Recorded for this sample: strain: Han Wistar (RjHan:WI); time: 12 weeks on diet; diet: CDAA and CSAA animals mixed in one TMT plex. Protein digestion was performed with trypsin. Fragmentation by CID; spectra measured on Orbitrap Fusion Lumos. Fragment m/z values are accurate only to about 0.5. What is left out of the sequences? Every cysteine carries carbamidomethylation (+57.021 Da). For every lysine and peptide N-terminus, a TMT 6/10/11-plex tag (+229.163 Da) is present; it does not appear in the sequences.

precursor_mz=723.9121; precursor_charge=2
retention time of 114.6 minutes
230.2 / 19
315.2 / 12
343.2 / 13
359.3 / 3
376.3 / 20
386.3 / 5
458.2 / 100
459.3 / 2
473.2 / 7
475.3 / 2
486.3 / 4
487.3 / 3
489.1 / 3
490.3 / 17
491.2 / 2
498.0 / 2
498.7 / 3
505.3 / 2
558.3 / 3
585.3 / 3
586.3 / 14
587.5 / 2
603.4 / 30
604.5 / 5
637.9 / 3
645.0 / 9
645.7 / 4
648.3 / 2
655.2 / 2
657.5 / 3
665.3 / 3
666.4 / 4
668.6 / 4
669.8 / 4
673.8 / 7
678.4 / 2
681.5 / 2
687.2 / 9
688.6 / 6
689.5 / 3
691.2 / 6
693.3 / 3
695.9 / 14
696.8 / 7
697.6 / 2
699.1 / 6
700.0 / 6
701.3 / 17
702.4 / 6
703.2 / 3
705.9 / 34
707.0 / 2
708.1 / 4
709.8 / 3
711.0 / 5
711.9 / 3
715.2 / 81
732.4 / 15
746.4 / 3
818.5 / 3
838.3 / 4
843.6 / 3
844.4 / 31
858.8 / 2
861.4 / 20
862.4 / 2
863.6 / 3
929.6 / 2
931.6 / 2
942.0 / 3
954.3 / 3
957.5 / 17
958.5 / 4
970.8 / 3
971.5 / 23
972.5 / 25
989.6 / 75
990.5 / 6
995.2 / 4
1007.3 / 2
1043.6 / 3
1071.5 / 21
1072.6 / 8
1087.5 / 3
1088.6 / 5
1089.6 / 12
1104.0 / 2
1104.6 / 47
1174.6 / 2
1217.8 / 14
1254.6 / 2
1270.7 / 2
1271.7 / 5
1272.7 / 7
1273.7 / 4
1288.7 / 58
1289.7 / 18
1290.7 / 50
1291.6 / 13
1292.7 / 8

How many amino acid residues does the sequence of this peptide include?
It has 8 residues.

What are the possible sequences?
IDQEELNK (99%)

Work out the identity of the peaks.
a1+	315.2
b1+	343.2
y1-NH3+	359.3
y1+	376.3
b2+	458.2
b2+ isotope	459.3
y2+	490.3
y2+ isotope	491.2
a3+	558.3
b3+	586.3
y3+	603.4
y3+ isotope	604.5
p-H2O++	715.2
y4+	732.4
b5+	844.4
y5+	861.4
y5+ isotope	862.4
b6+	957.5
b6+ isotope	958.5
y6-H2O+	971.5
y6-NH3+	972.5
y6+	989.6
y6+ isotope	990.5
a7+	1043.6
b7+	1071.5
b7+ isotope	1072.6
y7-NH3+	1087.5
y7+	1104.6